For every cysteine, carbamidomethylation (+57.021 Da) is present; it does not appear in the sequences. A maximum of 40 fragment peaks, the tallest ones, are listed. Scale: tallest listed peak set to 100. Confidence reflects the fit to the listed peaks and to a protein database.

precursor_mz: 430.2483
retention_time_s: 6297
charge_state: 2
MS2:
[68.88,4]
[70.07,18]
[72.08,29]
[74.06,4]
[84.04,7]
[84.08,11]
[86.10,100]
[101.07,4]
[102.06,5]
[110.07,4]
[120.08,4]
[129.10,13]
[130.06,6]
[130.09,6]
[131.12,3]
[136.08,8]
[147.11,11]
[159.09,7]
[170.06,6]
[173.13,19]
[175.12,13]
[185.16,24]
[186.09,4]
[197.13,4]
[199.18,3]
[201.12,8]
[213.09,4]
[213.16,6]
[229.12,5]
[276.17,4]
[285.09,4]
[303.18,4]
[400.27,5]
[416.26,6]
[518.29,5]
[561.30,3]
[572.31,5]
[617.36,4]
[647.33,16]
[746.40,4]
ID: IVEELTR
P(correct): 0.65
Close rivals: IVETELR (0.30)
Neutral mass: 858.482 Da
Peak annotations under the best match: 175.12 (y1 +R), 276.17 (y2 +T), 518.29 (y4 +EL), 647.33 (y5 +E), 746.40 (y6 +V), 213.16 (b2 +IV), 185.16 (a2), 201.12 (internal VE-CO), 229.12 (internal VE), 72.08 (V immonium), 74.06 (T immonium), 84.04 (E-H2O immonium), 86.10 (L/I immonium), 102.06 (E immonium)

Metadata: organism=Danio rerio. Experimental condition: material: whole brain homogenate. Protease: trypsin. Acquisition instrument: Q Exactive.